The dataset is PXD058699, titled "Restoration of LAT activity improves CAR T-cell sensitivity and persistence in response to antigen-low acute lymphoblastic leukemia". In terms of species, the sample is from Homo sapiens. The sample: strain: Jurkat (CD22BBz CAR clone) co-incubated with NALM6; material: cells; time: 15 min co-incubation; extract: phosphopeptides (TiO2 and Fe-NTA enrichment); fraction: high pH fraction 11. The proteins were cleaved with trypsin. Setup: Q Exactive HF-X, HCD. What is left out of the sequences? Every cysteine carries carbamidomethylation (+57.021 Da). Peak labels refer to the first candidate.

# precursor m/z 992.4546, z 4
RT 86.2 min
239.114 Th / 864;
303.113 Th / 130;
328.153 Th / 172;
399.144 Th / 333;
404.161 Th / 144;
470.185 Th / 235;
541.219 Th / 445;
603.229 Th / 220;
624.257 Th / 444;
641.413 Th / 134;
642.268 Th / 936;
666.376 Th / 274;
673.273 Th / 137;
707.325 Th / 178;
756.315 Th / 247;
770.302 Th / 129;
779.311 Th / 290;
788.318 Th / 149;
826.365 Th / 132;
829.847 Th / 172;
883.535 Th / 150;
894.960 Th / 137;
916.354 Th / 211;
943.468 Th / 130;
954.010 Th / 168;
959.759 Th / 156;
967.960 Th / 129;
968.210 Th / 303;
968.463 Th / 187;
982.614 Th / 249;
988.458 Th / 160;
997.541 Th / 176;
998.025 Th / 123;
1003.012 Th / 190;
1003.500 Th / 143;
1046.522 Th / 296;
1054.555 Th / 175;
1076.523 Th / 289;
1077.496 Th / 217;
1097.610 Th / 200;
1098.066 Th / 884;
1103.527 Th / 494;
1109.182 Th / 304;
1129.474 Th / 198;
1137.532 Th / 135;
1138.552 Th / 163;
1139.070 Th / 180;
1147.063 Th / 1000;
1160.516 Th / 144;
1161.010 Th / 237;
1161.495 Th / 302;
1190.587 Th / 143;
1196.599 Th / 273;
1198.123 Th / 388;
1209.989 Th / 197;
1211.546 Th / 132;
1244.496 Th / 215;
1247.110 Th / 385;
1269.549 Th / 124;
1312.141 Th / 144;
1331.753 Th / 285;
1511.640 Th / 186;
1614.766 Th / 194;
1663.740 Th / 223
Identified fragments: 641.413 y5+; 883.535 y7+ +LE; 982.614 y8+ +V; 1097.610 y9+ +D; 1331.753 y11+ +PH; 666.376 y11++; 894.960 y15++; 1003.012 y17++ +SE; 1046.522 y18++ +S; 1103.527 y19++ +N; 1147.063 y20++ +S; 1196.599 y21++ +V; 1247.110 y22++ +T; 1614.766 y29++; 1109.182 y30+++ +P; 239.114 b2+ +TH; 399.144 b3+ +C; 470.185 b4+ +A; 541.219 b5+ +A; 642.268 b6+ +T; 826.365 b8+ +PS; 1129.474 b11+ +SSE; 1244.496 b12+ +D; 673.273 b13++ +T; 788.318 b15++ +ET; 954.010 y17-H3PO4++; 997.541 y18-H3PO4++; 1054.555 y19-H3PO4++; 1098.066 y20-H3PO4++; 1138.552 y20-NH3++; 1198.123 y22-H3PO4++; 624.257 b6-H2O+; 779.311 b15-H2O++; 1269.549 b25-H3PO4++; 967.960 prec-H3PO4++++; 303.113 internal-CAA; 404.161 internal-CAAT; 603.229 internal-PSSSED; 968.210 prec-H3PO4++++ 13C; 968.463 prec-H3PO4++++ 13C2
Assignment: THCAATPSSSEDTETVSNSSEGR[Label:13C(6)]AS[Phospho]PHDVLETIFVR[Label:13C(6)] (fairly confident) / THCAATPSSSEDTETVSNSS[Phospho]EGR[Label:13C(6)]ASPHDVLETIFVR[Label:13C(6)] (doubtful)
Localization is not certain.
Formula: C147[13C]12H253N48O66PS | Share of listed intensity explained: 74% | Bond coverage: 22 of 35 | Taxon: Homo sapiens | Precursor neutral mass: 3965.789 Da